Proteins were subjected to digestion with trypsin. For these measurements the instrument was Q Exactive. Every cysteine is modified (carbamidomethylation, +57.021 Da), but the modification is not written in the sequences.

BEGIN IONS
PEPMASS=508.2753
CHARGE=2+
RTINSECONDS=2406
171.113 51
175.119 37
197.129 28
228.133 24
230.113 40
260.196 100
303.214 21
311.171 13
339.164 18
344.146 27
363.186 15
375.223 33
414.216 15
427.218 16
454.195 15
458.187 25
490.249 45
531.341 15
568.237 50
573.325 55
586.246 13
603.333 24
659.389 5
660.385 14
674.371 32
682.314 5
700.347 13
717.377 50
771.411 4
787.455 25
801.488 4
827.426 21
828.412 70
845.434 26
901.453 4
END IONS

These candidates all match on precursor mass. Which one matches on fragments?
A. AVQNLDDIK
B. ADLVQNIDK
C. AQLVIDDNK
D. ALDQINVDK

Candidate A. Matched b and y ions per candidate: 7 for A, 1 for B, 0 for C and 0 for D.

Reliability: 99%
Peaks accounted for:
mz,ion
171.113,b2
228.133,int. VQ
260.196,y2
344.146,int. LDD
375.223,y3
414.216,y7-H2O^2+
458.187,int. NLDD
490.249,y4
603.333,y5
700.347,y6-NH3
717.377,y6
827.426,y7-H2O
828.412,y7-NH3
845.434,y7